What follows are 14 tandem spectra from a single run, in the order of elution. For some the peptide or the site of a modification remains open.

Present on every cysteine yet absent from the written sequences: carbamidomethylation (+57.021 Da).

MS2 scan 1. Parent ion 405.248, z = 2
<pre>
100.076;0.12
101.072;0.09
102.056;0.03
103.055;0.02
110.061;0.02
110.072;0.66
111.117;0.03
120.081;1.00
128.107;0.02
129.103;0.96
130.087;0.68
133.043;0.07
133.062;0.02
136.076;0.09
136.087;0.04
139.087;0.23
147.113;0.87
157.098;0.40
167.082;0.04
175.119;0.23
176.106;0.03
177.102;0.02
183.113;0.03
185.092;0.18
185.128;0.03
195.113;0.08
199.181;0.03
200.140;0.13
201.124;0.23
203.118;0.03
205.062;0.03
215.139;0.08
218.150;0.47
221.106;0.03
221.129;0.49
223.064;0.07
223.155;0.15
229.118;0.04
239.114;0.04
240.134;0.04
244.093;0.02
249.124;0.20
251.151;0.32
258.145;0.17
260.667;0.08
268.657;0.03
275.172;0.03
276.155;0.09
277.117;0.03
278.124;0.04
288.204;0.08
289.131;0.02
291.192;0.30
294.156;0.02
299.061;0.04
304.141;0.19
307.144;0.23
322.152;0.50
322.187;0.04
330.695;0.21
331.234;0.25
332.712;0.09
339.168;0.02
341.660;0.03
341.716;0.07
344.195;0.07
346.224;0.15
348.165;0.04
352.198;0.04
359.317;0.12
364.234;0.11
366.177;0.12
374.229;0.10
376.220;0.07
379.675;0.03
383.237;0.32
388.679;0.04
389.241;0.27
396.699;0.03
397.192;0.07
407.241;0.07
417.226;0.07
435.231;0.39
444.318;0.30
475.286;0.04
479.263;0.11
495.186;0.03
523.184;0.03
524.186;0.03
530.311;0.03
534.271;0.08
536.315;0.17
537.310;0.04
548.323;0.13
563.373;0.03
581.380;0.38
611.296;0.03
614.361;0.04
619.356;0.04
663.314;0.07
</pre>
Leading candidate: (+26)-TTHLIAK, probability 0.90
Peak assignments:
129.103: y(1)-18
147.113: y(1)
130.087: y(1)-17
110.072: imm. H
218.150: y(2)
581.380: y(5)
291.192: y(5)^2
444.318: y(4)
331.234: y(3)
201.124: a(2)
200.140: y(2)-18
100.076: a(1)
366.177: b(3)
364.234: int(HLI)
479.263: b(4)
332.712: y(6)-18^2
341.716: y(6)^2
229.118: b(2)
352.198: int(THL)
348.165: b(3)-18
240.134: b(4)^2

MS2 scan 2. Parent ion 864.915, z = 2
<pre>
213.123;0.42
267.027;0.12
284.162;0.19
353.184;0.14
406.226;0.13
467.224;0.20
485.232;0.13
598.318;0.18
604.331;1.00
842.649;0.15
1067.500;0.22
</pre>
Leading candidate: (ac)-VAASNIVQM(ox)KDDHDK, probability 0.40
Peak assignments:
213.123: b(2)
467.224: b(5)-18
284.162: b(3)
598.318: b(6)
353.184: b(4)-18
485.232: b(5)

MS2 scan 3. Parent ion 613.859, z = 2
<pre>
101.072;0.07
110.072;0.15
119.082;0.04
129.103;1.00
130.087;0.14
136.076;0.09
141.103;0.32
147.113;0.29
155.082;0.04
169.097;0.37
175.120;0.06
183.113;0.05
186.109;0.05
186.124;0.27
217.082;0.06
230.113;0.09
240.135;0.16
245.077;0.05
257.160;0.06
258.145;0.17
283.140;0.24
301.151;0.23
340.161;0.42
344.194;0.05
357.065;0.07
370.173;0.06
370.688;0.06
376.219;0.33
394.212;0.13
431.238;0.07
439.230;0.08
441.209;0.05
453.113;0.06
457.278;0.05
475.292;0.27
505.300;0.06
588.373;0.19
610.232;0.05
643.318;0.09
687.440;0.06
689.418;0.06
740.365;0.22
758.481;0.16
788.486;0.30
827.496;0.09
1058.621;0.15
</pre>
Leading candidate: (+26)-AANGVVLATEKK, probability 0.85
Peak assignments:
129.103: y(1)-18
340.161: b(4)
169.097: b(2)
141.103: a(2)
788.486: y(7)
147.113: y(1)
283.140: b(3)
1058.621: y(10)
130.087: y(1)-17
439.230: b(5)
689.418: y(6)
505.300: y(4)

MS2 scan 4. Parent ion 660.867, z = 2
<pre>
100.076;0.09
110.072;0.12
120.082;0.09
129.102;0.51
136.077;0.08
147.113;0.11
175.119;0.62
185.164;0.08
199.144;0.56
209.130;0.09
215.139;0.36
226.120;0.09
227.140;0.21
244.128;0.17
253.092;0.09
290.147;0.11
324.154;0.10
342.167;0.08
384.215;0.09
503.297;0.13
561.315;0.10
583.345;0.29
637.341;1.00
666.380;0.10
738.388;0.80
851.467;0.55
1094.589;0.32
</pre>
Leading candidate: (+26)-VTDKLTPIHDR, probability 0.85
Peak assignments:
637.341: y(5)
738.388: y(6)
175.119: y(1)
199.144: a(2)
851.467: y(7)
215.139: int(LT)
1094.589: y(9)
583.345: b(5)
227.140: b(2)
244.128: int(DK)
110.072: imm. H
290.147: y(2)
666.380: b(6)-18
324.154: b(3)-18
253.092: int(HD)
209.130: b(2)-18
342.167: b(3)

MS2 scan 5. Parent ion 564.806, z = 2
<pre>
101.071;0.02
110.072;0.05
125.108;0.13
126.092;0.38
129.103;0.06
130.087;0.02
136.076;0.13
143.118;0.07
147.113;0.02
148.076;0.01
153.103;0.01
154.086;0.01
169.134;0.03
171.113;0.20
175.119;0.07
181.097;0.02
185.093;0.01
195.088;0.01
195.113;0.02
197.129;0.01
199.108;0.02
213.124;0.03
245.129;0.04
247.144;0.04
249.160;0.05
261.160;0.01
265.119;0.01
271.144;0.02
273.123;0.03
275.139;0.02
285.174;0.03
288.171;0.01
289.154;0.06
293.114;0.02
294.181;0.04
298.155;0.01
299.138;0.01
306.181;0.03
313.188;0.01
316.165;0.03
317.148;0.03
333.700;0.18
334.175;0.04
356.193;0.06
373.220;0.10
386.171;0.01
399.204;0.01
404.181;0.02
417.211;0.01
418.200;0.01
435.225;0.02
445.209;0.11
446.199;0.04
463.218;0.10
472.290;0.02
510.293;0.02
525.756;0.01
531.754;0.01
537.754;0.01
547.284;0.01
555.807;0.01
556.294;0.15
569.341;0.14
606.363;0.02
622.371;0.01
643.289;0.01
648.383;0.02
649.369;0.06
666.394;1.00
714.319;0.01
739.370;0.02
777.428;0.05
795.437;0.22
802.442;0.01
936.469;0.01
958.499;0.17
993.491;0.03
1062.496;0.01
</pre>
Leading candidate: (ac)-KYEPPVPTR, probability 0.90
Peak assignments:
666.394: y(6)
795.437: y(7)
171.113: b(1)
333.700: y(6)^2
958.499: y(8)
556.294: parent-17^2
569.341: y(5)
136.076: imm. Y
445.209: b(3)-18
373.220: y(3)
463.218: b(3)
143.118: a(1)
175.119: y(1)
356.193: y(3)-17
649.369: y(6)-17
777.428: y(7)-18
294.181: int(PPV)
334.175: b(2)
317.148: b(2)-17
316.165: b(2)-18
169.134: int(PV-28)
285.174: y(5)^2
306.181: a(2)
195.113: int(PP)
181.097: int(PT-18)
739.370: b(6)-17
199.108: int(PT)
472.290: y(4)
293.114: int(YE)
648.383: y(6)-18
435.225: a(3)
555.807: parent-18^2
197.129: int(PV)
265.119: int(YE-28)

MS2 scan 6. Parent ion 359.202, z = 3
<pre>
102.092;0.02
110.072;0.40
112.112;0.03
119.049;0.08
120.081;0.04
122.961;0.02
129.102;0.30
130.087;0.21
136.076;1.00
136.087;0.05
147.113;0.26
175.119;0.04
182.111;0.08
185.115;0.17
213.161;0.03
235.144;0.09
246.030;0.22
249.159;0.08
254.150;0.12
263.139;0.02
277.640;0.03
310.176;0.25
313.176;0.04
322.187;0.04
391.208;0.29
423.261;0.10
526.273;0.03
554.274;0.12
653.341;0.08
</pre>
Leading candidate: (+26)-LNHYVLYK, probability 0.90
Peak assignments:
136.076: imm. Y
110.072: imm. H
129.102: y(1)-18
391.208: b(3)
147.113: y(1)
310.176: y(2)
130.087: y(1)-17
254.150: b(2)
554.274: b(4)
423.261: y(3)
235.144: int(YV-28)
653.341: b(5)
277.640: b(4)^2
213.161: int(VL)
112.112: a(1)
263.139: int(YV)

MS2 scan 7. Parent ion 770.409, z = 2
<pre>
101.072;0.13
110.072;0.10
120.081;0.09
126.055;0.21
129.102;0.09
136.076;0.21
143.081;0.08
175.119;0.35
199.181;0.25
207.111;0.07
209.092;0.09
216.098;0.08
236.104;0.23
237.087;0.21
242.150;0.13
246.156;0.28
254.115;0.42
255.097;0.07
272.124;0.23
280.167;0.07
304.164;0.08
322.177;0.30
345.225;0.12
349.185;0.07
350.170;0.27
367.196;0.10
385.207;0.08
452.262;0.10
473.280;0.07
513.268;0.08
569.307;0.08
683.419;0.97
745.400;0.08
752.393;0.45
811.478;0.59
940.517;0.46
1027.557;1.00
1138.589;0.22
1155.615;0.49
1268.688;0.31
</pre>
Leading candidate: (ac)-QTLQSEQPLQVAR, probability 0.85
Peak assignments:
1027.557: y(9)
683.419: y(6)
811.478: y(7)
1155.615: y(10)
940.517: y(8)
254.115: b(2)-18
175.119: y(1)
1268.688: y(11)
246.156: y(2)
272.124: b(2)
1138.589: y(10)-17
242.150: int(LQ)
101.072: imm. Q
345.225: y(3)
367.196: b(3)-18
143.081: a(1)
513.268: b(4)
569.307: y(10)-18^2
385.207: b(3)
216.098: int(QS)
473.280: y(4)
255.097: b(2)-17

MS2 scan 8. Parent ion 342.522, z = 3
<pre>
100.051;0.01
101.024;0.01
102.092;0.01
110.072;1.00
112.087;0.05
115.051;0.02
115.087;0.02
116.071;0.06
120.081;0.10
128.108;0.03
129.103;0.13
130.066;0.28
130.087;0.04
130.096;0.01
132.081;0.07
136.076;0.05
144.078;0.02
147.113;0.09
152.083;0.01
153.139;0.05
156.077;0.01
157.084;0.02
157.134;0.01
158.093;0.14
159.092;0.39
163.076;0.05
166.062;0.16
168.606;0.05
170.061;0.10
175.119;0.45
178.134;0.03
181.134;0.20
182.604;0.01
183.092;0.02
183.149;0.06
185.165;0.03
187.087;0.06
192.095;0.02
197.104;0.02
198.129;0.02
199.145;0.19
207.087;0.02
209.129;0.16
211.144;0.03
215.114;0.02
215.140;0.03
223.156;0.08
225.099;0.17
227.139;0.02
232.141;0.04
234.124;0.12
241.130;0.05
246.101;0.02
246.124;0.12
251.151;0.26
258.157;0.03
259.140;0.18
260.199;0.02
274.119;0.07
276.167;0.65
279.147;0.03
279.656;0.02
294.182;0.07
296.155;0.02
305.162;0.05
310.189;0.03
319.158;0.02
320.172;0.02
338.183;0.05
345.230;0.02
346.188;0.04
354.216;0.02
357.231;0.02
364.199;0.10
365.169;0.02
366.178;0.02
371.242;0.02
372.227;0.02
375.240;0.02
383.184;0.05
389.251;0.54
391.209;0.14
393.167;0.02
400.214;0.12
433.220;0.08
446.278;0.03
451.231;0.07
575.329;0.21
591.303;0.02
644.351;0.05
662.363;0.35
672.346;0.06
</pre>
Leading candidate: (ac)-AIHSWLTR, probability 0.85
Peak assignments:
110.072: imm. H
276.167: y(2)
389.251: y(3)
175.119: y(1)
159.092: imm. W
662.363: y(5)
251.151: int(IH)
575.329: y(4)
199.145: a(2)
259.140: y(2)-17
225.099: int(HS)
209.129: b(2)-18
391.209: y(6)-18^2
158.093: y(1)-17
400.214: y(6)^2
246.124: int(SW-28)
364.199: b(3)
223.156: int(IH-28)
433.220: b(4)-18
451.231: b(4)
274.119: int(SW)
112.087: imm. R-17
644.351: y(5)-18
338.183: int(IHS)
346.188: b(3)-18
258.157: y(2)-18
215.140: int(LT)
371.242: y(3)-18
279.656: y(4)-17^2
207.087: int(HS-18)
372.227: y(3)-17
320.172: int(IHS-18)
197.104: int(HS-28)
319.158: b(5)^2
227.139: b(2)
182.604: b(3)^2

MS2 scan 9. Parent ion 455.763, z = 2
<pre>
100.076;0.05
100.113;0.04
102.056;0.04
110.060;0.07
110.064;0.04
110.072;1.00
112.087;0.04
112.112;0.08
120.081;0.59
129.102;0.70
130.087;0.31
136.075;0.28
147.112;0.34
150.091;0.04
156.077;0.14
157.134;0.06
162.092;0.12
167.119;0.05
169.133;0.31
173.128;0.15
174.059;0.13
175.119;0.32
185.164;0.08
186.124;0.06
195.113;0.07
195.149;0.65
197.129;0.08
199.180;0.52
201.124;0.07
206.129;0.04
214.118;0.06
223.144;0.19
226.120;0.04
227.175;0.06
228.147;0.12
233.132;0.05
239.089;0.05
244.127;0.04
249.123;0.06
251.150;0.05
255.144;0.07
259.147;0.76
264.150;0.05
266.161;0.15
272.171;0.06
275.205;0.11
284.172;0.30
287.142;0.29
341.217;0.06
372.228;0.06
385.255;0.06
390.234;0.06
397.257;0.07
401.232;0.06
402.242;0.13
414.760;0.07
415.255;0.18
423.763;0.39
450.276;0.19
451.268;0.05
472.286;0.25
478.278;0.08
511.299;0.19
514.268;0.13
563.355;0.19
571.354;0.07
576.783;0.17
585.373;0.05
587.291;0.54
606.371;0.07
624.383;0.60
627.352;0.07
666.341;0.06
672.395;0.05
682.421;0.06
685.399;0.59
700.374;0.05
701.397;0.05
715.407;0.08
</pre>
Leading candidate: (+26)-M(ox)LLNLHK, probability 0.90
Peak assignments:
110.072: imm. H
259.147: a(2)
129.102: y(1)-18
624.383: y(5)
423.763: parent-64^2
147.112: y(1)
130.087: y(1)-17
284.172: y(2)
287.142: b(2)
511.299: y(4)
223.144: b(2)-64
563.355: b(5)-64
266.161: y(2)-18
174.059: b(1)
514.268: b(4)
478.278: int(LNLH)
397.257: y(3)
627.352: b(5)
341.217: int(LLN)
372.228: a(3)

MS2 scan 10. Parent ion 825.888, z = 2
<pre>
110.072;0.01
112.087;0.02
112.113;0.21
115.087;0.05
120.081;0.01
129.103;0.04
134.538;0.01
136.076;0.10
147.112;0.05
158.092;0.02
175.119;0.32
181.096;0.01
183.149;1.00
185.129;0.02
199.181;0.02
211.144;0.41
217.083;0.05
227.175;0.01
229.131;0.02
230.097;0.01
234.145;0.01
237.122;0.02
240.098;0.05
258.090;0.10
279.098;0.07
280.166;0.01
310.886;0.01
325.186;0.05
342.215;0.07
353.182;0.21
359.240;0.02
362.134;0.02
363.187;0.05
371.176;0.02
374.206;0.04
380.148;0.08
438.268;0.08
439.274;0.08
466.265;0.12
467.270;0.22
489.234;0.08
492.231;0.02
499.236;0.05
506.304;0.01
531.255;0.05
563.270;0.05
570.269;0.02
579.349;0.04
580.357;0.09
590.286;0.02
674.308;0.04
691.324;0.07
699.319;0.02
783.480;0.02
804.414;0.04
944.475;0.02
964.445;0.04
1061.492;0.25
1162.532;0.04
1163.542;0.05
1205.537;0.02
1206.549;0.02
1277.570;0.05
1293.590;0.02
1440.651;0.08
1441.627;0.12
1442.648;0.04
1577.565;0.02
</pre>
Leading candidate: (+26)-AIYDTPCIQAESEK, probability 0.85
Peak assignments:
183.149: a(2)
211.144: b(2)
1061.492: y(9)
136.076: imm. Y
258.090: int(PC)
380.148: int(YDT)
1440.651: y(12)
489.234: b(4)
279.098: int(YD)
691.324: y(6)
363.187: y(3)
563.270: y(5)
1277.570: y(11)
217.083: int(DT)
531.255: y(9)^2
147.112: y(1)
499.236: int(PCIQ)
1163.542: y(10) 13C
1162.532: y(10)
964.445: y(8)
129.103: y(1)-18
804.414: y(7)
674.308: y(6)-17
374.206: b(3)
371.176: int(PCI)
590.286: b(5)
492.231: y(4)
362.134: int(YDT-18)
570.269: int(PCIQA)
230.097: int(PC-28)

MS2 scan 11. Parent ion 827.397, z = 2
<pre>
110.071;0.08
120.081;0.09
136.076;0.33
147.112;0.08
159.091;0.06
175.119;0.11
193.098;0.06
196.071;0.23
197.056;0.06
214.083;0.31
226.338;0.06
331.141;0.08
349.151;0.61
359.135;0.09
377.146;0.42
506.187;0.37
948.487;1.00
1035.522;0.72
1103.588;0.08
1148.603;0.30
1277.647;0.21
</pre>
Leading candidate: (ac)-NGYELSPTAAANFTR, probability 0.35
Peak assignments:
948.487: y(9)
1035.522: y(10)
349.151: a(3)
377.146: b(3)
506.187: b(4)
136.076: imm. Y
214.083: b(2)
1148.603: y(11)
196.071: b(2)-18
1277.647: y(12)
175.119: y(1)
359.135: b(3)-18
120.081: imm. F
197.056: b(2)-17

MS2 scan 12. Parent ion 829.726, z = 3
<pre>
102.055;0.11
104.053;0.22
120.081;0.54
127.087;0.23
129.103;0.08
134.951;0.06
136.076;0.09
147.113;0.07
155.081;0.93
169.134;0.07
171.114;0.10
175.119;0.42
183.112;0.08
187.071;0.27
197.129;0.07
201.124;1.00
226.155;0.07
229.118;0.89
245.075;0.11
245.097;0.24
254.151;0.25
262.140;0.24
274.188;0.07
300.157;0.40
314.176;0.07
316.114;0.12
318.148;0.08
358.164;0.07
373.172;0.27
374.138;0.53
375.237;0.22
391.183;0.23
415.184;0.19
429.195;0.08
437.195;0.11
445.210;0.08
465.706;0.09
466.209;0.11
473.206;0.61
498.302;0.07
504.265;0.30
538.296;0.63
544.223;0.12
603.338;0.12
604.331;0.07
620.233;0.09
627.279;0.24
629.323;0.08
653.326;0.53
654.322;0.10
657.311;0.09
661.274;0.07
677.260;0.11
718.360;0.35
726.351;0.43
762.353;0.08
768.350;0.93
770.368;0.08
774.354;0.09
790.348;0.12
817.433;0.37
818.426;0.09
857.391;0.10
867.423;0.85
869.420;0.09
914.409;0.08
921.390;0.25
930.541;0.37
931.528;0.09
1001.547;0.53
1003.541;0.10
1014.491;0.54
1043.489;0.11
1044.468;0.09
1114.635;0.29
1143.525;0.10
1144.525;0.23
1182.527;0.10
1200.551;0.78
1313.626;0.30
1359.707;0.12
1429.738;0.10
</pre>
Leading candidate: (ac)-AGVPMEVMGLM(ox)LGEFVDDYTVR, probability 0.40; (ac)-AGVPMEVM(ox)GLMLGEFVDDYTVR, probability 0.40
The fragments leave the site open.
Peak assignments (top candidate):
768.350: y(6)
867.423: y(7)
1200.551: y(10)
538.296: y(4)
120.081: imm. F
1014.491: y(8)
653.326: y(5)
726.351: b(7)
175.119: y(1)
300.157: int(LGE)
1313.626: y(11)
254.151: int(GVP)
627.279: b(6)
375.237: y(3)
104.053: imm. M
102.055: imm. E
1143.525: y(9)
1182.527: y(10)-18
857.391: b(8)
657.311: y(11)^2
136.076: imm. Y
914.409: b(9)
318.148: int(GLM(ox))
274.188: y(2)

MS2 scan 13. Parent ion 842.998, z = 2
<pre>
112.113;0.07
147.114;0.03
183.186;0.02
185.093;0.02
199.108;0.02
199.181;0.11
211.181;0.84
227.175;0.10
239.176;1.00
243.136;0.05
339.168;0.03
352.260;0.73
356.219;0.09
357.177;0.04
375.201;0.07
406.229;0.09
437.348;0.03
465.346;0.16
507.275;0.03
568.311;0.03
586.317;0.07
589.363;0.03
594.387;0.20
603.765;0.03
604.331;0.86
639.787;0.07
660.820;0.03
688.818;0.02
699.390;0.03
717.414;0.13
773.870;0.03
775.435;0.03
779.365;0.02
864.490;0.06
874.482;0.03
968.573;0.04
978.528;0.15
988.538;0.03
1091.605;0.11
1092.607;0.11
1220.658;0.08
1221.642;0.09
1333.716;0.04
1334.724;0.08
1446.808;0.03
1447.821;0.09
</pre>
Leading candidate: (+26)-LVLLELNFLPTTGTK, probability 0.90
Peak assignments:
239.176: b(2)
604.331: y(6)
211.181: a(2)
352.260: b(3)
594.387: b(5)
465.346: b(4)
978.528: y(9)
717.414: y(7)
199.181: int(LL-28)
1092.607: y(10) 13C
1091.605: y(10)
227.175: int(LL)
406.229: y(4)
356.219: int(LLE)
1220.658: y(11)
586.317: y(6)-18
375.201: int(LNF)
112.113: a(1)
864.490: y(8)
243.136: int(LE)
1333.716: y(12)
968.573: b(8)
357.177: int(ELN)
147.114: y(1)
699.390: y(7)-18
1446.808: y(13)
507.275: y(5)
437.348: a(4)
339.168: int(ELN-18)
199.108: int(PT)

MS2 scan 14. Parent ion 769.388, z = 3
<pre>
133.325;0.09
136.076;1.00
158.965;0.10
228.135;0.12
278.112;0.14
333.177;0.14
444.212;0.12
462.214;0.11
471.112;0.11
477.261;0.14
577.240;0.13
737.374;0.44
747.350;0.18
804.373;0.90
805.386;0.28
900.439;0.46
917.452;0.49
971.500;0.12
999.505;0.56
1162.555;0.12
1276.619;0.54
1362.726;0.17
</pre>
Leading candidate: (+26)-RFFPYYVYNIIGGLDEEGK, probability 0.80
Peak assignments:
136.076: imm. Y
804.373: y(8)
999.505: b(7)
1276.619: b(9)
917.452: y(9)
900.439: b(6)
737.374: b(5)
747.350: y(7)
477.261: b(3)
333.177: y(3)
278.112: int(YN)
577.240: y(5)
228.135: int(NI)
1162.555: b(8)
444.212: y(4)-18
462.214: y(4)

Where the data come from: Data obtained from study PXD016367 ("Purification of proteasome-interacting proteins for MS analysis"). The biological material was derived from Homo sapiens. The study screens for proteins that interact with the proteasome in human HCT116 cells. Cells with an endogenous PSMD6-EGFP-3xFLAG knock-in and untagged wild-type cells were formaldehyde cross-linked, and proteasome complexes were affinity-purified with anti-FLAG beads for LC-MS/MS, with wild type as the background control. Experimental condition: strain: HCT116; material: cells; genotype: PSMD6-EGFP-3xFLAG knock-in (homozygous); treatment: formaldehyde cross-linking 0.2%; extract: anti-FLAG pull-down, FLAG peptide elution. Proteolysis was carried out with trypsin. The instrument was Q Exactive, and the fragmentation method was HCD.